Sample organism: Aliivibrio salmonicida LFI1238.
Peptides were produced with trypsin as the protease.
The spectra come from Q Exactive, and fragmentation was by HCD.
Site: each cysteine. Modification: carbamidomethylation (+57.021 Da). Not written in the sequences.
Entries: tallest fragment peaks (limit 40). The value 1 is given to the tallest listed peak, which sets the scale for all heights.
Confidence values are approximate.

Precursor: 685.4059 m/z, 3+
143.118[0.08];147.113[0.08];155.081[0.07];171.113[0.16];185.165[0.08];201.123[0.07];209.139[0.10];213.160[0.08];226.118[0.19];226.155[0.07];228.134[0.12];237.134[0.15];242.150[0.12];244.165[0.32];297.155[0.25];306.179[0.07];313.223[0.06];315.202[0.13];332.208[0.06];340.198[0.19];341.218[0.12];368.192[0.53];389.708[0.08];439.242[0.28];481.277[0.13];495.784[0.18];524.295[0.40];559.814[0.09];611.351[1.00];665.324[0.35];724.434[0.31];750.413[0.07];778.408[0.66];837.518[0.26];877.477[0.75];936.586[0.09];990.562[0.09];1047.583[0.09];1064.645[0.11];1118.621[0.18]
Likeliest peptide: HVLEADLVIGAVLIPGAAAPK (prob. 0.99)
Elemental formula: C95H160N24O26
Precursor mass error: +1.1 ppm
Matched intensity: 94%
Backbone bonds with an ion: 13 of 20
Species: Aliivibrio salmonicida
Residues whose order the peaks leave open: H1-V2, L3-D6, P15-A18
Peak labels:
y1	147.113
y2	244.165
y3	315.202
y7	611.351
y7^2	306.179
y8	724.434
y9	837.518
y10	936.586
y12	1064.645
b2	237.134
b6	665.324
b7	778.408
b7^2	389.708
b8	877.477
b8^2	439.242
b9	990.562
b9^2	495.784
b10	1047.583
b10^2	524.295
b11	1118.621
b11^2	559.814
y2-H2O	226.155
b3-H2O	332.208
a2	209.139
a7	750.413
internal IG-CO	143.118
internal PG	155.081
internal IG	171.113
internal VL-CO	185.165
internal VL	213.160
internal PGA	226.118
internal GAV	228.134
internal IGA	242.150
internal PGAA	297.155
internal VIGA	341.218
internal PGAAA	368.192